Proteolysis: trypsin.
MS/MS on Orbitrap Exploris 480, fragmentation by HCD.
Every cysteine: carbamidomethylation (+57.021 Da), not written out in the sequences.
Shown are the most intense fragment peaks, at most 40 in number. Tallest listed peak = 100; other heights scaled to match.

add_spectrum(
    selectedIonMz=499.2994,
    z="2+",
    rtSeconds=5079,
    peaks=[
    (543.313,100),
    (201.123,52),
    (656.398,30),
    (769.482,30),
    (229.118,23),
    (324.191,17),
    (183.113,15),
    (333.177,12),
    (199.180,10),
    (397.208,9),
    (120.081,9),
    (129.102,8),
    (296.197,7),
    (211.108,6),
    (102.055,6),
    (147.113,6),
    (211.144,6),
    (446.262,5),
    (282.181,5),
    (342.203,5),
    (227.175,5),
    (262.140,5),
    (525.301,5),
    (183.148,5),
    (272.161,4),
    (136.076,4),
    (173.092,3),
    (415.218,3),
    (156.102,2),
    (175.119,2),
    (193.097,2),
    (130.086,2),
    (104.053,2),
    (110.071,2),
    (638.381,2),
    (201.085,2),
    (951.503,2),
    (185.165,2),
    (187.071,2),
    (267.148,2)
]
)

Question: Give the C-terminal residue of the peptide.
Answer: Lysine [K].

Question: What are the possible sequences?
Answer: EVILPLADK, 0.99

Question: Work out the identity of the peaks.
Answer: {"y1": 147.113, "y2": 262.140, "y3": 333.177, "y4": 446.262, "y5": 543.313, "y5^2+": 272.161, "y6": 656.398, "y7": 769.482, "b2": 229.118, "b3": 342.203, "y1-18": 129.102, "y1-17": 130.086, "y5-18": 525.301, "y6-18": 638.381, "b2-18": 211.108, "b3-18": 324.191, "a1": 102.055, "a2": 201.123, "int(LP-28)": 183.148, "int(AD)": 187.071, "int(IL-28)": 199.180, "int(LP)": 211.144, "int(IL)": 227.175, "int(PLA)": 282.181, "int(PLAD)": 397.208}

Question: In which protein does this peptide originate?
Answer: Electron transfer flavoprotein subunit alpha (etfA2, Q1M3U3, Rhizobium johnstonii), residues 215 to 223 (other genes whose proteins hold it: 36).

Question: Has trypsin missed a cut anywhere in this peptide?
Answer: None were missed.